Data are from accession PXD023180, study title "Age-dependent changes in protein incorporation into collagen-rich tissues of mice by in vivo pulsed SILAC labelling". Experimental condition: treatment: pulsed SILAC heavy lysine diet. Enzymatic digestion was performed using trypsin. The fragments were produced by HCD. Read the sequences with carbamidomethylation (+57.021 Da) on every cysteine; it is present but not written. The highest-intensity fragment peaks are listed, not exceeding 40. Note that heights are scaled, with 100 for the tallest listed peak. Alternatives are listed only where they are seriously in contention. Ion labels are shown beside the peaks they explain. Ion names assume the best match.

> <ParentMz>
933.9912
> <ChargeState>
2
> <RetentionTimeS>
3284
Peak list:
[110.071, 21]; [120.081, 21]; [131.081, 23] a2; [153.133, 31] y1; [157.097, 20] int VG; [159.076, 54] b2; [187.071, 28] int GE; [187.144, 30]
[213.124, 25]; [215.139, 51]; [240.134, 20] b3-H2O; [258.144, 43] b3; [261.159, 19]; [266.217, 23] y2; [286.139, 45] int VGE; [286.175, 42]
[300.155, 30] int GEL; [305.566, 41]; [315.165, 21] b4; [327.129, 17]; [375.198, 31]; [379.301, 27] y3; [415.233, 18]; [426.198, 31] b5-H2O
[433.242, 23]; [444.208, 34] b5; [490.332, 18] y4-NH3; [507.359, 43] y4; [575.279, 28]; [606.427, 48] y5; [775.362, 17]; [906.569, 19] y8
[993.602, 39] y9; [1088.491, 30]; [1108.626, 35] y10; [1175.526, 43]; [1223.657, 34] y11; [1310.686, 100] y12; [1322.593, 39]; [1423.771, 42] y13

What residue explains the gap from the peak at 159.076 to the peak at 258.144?
Taking the difference yields 99.068, in agreement with valine (V), residue mass 99.068.

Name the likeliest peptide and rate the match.
SAVGELSDDSSNVVQLIK[Label:13C(6)]
How sure: confident

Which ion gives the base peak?
The ion y12 accounts for m/z 1310.686: the last 12 residues (SDDSSNVVQLIK), charge 1+.

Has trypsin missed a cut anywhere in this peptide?
None were missed.

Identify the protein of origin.
Integrin beta-2 (Itgb2, P11835), residues 341 to 358.